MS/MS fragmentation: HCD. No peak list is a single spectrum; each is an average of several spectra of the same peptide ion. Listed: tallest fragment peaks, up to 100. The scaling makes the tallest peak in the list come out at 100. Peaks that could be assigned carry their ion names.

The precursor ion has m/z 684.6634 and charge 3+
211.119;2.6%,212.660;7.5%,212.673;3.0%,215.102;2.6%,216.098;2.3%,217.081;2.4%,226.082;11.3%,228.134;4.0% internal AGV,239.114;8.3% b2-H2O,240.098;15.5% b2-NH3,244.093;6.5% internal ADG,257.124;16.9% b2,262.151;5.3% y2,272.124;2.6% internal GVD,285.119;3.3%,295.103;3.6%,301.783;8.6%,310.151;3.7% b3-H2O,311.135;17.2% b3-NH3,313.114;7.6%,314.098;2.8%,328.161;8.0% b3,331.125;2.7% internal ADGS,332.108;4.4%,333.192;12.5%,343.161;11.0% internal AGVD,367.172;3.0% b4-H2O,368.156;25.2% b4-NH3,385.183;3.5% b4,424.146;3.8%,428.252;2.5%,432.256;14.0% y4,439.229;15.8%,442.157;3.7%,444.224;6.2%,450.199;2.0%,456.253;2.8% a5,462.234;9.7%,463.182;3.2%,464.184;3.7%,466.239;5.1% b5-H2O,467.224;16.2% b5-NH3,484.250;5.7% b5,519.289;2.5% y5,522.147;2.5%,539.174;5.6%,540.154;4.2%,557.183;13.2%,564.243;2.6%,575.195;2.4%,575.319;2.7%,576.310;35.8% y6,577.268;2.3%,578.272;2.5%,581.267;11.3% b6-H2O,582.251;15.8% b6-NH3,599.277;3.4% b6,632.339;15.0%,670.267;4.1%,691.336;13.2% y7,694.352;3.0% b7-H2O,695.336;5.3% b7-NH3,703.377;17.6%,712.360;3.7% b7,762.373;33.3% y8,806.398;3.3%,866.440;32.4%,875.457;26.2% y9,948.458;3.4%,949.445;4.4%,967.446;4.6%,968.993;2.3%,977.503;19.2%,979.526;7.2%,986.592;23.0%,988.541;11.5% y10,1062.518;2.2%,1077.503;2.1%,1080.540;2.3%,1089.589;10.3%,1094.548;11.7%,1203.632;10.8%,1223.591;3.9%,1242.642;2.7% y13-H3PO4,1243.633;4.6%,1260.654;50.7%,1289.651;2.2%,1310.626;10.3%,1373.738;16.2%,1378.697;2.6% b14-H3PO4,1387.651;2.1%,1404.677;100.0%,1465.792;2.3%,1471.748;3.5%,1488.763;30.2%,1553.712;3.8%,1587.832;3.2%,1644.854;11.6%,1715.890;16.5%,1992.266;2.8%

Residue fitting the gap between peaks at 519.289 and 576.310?
Gap 57.021: glycine (G), residue mass 57.021.

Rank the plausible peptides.
- QQAGVDIGNT[Phospho]IIADGSGLSR | 0.99

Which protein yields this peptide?
D-alanyl-D-alanine carboxypeptidase DacB (dacB, P24228), residues 342 to 361.

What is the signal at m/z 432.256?
mz=432.256; ion=y4; description=the last 4 residues (GLSR), charge 1+

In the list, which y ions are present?
y2, y4, y5, y6, y7, y8, y9 and y10.